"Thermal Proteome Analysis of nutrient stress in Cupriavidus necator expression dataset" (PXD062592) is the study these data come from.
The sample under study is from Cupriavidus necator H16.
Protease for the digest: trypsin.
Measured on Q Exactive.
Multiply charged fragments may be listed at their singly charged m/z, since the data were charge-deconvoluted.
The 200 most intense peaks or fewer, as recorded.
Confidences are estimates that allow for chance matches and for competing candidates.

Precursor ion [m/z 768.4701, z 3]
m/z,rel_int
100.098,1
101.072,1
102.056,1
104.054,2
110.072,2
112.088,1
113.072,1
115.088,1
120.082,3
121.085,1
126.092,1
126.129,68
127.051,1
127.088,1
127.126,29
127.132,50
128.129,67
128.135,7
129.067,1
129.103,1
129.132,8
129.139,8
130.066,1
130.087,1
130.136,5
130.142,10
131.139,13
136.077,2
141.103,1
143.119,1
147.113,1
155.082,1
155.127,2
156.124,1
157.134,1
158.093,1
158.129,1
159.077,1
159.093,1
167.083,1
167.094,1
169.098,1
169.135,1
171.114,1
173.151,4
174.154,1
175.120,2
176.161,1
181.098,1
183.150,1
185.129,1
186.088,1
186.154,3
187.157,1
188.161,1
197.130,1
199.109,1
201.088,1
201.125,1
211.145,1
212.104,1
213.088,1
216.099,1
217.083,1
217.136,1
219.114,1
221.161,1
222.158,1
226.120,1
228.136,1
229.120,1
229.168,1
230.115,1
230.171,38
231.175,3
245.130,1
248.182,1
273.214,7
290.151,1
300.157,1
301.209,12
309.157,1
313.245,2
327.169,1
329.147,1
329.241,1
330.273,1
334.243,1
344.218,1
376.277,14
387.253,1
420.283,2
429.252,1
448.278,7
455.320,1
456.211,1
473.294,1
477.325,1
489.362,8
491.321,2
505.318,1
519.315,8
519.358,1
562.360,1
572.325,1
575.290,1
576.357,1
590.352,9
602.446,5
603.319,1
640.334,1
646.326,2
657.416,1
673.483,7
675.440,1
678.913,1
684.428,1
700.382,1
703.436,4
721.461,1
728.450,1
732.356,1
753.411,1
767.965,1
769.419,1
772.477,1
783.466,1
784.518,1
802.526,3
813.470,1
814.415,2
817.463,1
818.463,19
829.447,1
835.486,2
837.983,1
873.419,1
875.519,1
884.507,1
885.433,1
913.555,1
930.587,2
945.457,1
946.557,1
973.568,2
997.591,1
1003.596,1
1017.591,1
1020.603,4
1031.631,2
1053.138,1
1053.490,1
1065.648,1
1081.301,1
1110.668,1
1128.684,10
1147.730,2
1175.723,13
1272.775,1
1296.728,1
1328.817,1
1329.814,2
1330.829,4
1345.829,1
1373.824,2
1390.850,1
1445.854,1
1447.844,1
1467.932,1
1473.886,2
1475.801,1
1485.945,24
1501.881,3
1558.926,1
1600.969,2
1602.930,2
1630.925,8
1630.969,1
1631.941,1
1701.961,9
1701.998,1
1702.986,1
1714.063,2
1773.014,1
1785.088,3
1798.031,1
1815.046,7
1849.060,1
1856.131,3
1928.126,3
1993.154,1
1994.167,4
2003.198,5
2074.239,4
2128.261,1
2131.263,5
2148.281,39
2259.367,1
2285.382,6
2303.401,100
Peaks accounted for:
immonium Q	101.072
immonium E	102.056
immonium F	120.082
immonium F isotope	121.085
reporter ion	126.129
reporter ion	127.126
reporter ion	127.132
reporter ion	128.129
reporter ion	128.135
reporter ion	129.132
reporter ion	129.139
reporter ion	130.136
reporter ion	130.142
reporter ion	131.139
internal-AL-CO	157.134
internal-PT-CO	171.114
internal-PT-H2O	181.098
internal-AL	185.129
internal-PT	199.109
internal-EA	201.088
internal-LD-CO	201.125
internal-TQ-H2O	212.104
internal-FA	219.114
internal-LD	229.120
internal-TQ	230.115
whole tag	230.171
whole tag isotope	231.175
a1+	273.214
internal-FAA	290.151
internal-ALD	300.157
b1+	301.209
internal-PTQ-H2O	309.157
internal-PTQ	327.169
internal-QEA	329.147
y1+	376.277
a2+	420.283
b2+	448.278
internal-K[+229.1629]P	455.320
internal-PTQE	456.211
internal-DK[+229.1629]	473.294
y2+	489.362
a3+	491.321
b3+	519.315
a4+	562.360
b4+	590.352
y3+	602.446
internal-PTQEAL	640.334
internal-ALDK[+229.1629]	657.416
y4+	673.483
a5+	675.440
internal-K[+229.1629]PTQ	684.428
b5+	703.436
y5-H2O+	784.518
y5+	802.526
b6+	818.463
y6-NH3+	913.555
y6+	930.587
y7+	1031.631
y8-H2O+	1110.668
y8+	1128.684
a7+	1147.730
b7+	1175.723
b8+	1272.775
a9+	1345.829
b9+	1373.824
y9-H2O+	1467.932
a10+	1473.886
y9+	1485.945
b10+	1501.881
y10+	1600.969
a11+	1602.930
b11+	1630.925
b11+ isotope	1631.941
b12+	1701.961
y11+	1714.063
y12+	1785.088
b13-NH3+	1798.031
b13+	1815.046
y13+	1856.131
b14+	1928.126
y14+	2003.198
precursor+	2303.401
Candidates:
1) [+229.1629]-AFAALDK[+229.1629]PTQEALLK[+229.1629]: 0.99
Theoretical neutral mass: 2302.3869 Da
Error: +0.7 ppm
Share of listed intensity explained: 81%
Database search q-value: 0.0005
Protein's organism: Cupriavidus necator
Residues whose order the peaks leave open: none